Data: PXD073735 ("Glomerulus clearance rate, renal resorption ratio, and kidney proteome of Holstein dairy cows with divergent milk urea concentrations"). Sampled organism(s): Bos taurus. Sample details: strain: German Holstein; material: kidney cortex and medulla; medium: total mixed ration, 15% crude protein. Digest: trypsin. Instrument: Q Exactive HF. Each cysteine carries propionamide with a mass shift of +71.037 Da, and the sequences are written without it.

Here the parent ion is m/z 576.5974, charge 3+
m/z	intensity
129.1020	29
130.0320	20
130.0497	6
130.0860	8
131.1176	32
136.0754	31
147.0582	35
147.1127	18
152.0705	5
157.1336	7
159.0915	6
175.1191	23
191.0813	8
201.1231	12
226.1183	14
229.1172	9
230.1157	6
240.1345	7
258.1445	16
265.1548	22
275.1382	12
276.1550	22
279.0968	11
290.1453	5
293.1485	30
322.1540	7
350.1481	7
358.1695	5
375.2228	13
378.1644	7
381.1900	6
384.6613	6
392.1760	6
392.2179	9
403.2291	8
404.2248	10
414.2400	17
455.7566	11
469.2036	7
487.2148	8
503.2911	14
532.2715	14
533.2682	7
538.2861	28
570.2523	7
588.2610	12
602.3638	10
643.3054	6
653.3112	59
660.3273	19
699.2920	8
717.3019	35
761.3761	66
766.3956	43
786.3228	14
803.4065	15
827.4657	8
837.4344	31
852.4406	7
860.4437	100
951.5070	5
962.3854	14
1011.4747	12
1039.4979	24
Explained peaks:
y1-H2O+	129.1020
y1-NH3+	130.0860
immonium Y	136.0754
y1+	147.1127
y2-H2O+	258.1445
y2+	276.1550
b7-H2O++	350.1481
b4+	358.1695
y3+	375.2228
internal-DYV	378.1644
b5-H2O+	469.2036
b5+	487.2148
y4+	538.2861
b6-H2O+	570.2523
b6+	588.2610
y5+	653.3112
b7-H2O+	699.2920
b7+	717.3019
y6+	766.3956
y7+	837.4344
b9+	962.3854
y8+	1011.4747
What it could be:
- GGDKETECAIDYVEK, probability 99%
Elemental formula: C72H114N18O29S
Monoisotopic mass: 1726.7720 Da
Error: -0.9 ppm
Share of listed intensity explained: 39%
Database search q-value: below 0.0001
From protein: 10-formyltetrahydrofolate dehydrogenase (ALDH1L1, E1BMG9)
Protein positions: 397-411
Organism: Bos taurus
Neutral mass: 1726.770 Da